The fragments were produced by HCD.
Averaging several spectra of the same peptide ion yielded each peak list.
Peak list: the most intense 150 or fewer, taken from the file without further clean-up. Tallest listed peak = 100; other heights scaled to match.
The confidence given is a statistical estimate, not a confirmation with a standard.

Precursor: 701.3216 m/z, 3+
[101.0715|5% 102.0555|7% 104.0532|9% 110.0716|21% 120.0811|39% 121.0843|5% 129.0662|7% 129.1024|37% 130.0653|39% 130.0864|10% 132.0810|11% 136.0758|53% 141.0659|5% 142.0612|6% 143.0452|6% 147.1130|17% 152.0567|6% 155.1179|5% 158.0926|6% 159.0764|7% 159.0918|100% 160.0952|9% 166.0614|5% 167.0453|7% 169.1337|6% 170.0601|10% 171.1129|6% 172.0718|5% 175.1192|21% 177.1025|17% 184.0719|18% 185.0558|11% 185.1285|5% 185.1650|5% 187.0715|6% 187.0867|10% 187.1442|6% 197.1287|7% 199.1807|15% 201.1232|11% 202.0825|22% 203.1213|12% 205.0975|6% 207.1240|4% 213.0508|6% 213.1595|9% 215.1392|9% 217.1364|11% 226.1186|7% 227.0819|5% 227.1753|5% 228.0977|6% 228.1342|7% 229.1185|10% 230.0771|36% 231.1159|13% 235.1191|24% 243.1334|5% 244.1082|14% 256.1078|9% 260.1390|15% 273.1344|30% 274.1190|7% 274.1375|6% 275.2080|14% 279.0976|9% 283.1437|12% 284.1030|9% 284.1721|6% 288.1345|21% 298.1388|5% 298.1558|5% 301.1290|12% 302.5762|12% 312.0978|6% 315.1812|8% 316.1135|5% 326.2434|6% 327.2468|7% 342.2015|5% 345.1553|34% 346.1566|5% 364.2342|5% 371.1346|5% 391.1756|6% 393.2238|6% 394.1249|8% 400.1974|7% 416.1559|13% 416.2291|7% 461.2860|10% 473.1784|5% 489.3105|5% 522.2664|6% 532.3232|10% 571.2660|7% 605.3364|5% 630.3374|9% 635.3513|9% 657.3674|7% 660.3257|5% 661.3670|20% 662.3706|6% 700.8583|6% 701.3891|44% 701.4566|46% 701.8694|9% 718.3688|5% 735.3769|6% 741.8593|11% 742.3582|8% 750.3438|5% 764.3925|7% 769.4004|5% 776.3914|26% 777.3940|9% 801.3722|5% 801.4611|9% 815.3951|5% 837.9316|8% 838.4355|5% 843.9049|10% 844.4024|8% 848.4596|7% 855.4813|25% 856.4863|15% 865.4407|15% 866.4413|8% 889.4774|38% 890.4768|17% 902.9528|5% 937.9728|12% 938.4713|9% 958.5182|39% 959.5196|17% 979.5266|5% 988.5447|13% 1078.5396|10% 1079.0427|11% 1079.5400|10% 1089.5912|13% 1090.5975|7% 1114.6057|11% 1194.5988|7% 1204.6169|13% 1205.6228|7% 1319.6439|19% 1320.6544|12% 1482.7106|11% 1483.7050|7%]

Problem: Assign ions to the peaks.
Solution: 147.1130 -> y1 | 275.2080 -> y2 | 461.2860 -> y3 | 532.3232 -> y4 | 661.3670 -> y5 | 776.3914 -> y6 | 889.4774 -> y7 | 988.5447 -> y8 | 1089.5912 -> y9 | 1204.6169 -> y10 | 1319.6439 -> y11 | 660.3257 -> y11²⁺ | 1482.7106 -> y12 | 741.8593 -> y12²⁺ | 815.3951 -> y13²⁺ | 843.9049 -> y14²⁺ | 230.0771 -> b2 | 416.1559 -> b3 | 473.1784 -> b4 | 129.1024 -> y1-H2O | 130.0864 -> y1-NH3 | 213.0508 -> b2-NH3 | 202.0825 -> a2 | 316.1135 -> internal DEA | 391.1756 -> internal WGF | 394.1249 -> internal YDD | 102.0555 -> imm E | 120.0811 -> imm F | 136.0758 -> imm Y | 159.0918 -> imm W | 121.0843 -> imm F 13C | 160.0952 -> imm W 13C | 662.3706 -> y5 13C | 742.3582 -> y12²⁺ 13C | 777.3940 -> y6 13C | 844.4024 -> y14²⁺ 13C | 890.4768 -> y7 13C | 1090.5975 -> y9 13C | 1205.6228 -> y10 13C | 1320.6544 -> y11 13C | 1483.7050 -> y12 13C

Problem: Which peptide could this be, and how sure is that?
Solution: NDWGFYDDTVLDEAWKK
Posterior probability: 99%